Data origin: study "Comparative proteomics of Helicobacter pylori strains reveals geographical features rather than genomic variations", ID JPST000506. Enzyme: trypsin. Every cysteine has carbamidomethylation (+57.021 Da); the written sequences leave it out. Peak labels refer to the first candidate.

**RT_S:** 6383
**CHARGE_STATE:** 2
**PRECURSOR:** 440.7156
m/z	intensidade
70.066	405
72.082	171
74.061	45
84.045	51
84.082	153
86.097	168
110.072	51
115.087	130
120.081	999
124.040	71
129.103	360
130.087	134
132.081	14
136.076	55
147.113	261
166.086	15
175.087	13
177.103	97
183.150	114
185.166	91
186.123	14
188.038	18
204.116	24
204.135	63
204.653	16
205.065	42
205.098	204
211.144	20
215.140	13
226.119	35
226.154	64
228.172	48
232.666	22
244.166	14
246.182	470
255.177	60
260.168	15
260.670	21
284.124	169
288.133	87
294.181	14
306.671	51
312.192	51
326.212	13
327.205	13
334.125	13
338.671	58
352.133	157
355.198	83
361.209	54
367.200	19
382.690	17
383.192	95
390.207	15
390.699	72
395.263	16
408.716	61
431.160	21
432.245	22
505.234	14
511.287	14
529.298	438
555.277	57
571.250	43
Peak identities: 147.113 y(1)+; 246.182 y(2)+; 361.209 y(3)+; 432.245 y(4)+; 529.298 y(5)+; 338.671 y(6)++; 205.098 b(2)+; 352.133 b(3)+; 129.103 y(1)-H2O+; 130.087 y(1)-NH3+; 228.172 y(2)-H2O+; 511.287 y(5)-H2O+; 306.671 y(6)-CH4SO++; 288.133 b(3)-CH4SO+; 334.125 b(3)-H2O+; 571.250 b(6)-CH4SO+; 177.103 a(2)+; 408.716 prec-CH4SO++; 205.065 internal GM(ox); 284.124 internal PAD; 383.192 internal PADV; 431.160 internal M(ox)PAD; 70.066 P immonium; 72.082 V immonium; 84.082 K-NH3 immonium; 120.081 F immonium
Call: FGM(ox)PADVK 0.99
Modified residues: oxidation on M3 | Chemical formula: C39H61N9O12S | Monoisotopic mass: 879.4160 Da | Share of listed intensity explained: 74% | Bond coverage: 6 of 7 | Precursor neutral mass: 879.417 Da | Residues the ladder does not order: F1-G2